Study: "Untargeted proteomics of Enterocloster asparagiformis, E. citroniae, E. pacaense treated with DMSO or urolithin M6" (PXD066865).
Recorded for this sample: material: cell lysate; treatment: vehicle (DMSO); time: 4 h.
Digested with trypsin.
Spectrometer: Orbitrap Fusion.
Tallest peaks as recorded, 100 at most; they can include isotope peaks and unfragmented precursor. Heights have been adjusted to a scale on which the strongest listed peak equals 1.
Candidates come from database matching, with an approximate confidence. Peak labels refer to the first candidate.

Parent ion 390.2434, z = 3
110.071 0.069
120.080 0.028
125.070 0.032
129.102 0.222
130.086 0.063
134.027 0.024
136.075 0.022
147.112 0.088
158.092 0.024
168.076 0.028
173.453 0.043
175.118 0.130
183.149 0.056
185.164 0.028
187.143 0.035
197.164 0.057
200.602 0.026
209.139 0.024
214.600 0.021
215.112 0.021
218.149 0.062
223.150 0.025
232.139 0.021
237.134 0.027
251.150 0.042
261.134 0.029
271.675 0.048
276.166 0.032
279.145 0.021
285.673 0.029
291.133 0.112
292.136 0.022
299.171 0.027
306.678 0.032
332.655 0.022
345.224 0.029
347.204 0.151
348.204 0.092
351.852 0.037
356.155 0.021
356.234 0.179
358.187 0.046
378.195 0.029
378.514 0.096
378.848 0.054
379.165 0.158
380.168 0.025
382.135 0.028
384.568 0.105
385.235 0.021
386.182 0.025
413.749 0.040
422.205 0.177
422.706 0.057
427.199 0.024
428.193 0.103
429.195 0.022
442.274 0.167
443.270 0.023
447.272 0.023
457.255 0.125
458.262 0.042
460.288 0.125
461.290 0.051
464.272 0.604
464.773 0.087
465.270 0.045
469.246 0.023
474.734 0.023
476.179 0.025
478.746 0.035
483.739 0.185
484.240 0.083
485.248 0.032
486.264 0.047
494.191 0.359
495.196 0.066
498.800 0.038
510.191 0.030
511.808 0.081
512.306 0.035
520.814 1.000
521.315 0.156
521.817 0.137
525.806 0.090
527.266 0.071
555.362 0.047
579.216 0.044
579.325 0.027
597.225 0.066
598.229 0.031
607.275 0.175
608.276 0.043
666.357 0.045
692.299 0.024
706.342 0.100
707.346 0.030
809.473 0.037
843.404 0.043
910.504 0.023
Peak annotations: y1+ at 175.118, y2+ at 232.139, y3+ at 345.224, y4+ at 442.274, y5+ at 555.362, y6++ at 356.234, y7++ at 413.749, y7+++ at 276.166, y8++ at 464.272, y9++ at 520.814, y1-NH3+ at 158.092, y2-NH3+ at 215.112, y7-NH3+ at 809.473, y8-NH3+ at 910.504, y9-H2O++ at 511.808, b5-NH3++ at 299.171, b8-H2O++ at 460.288, parent-NH3+++ at 384.568, internal LTDR at 486.264, y8++ isotope at 464.773, y8++ 2nd isotope at 465.270, y9-H2O++ isotope at 512.306, y9++ isotope at 521.315, y9++ 2nd isotope at 521.817
Rank 1: KLTDRIPLGR (prob. 99%)
PTMs: none
Explained intensity: 42%
Backbone bonds with an ion: 9 of 9
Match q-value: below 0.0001
Precursor neutral mass: 1167.708 Da
Order not fixed by the main ion series: none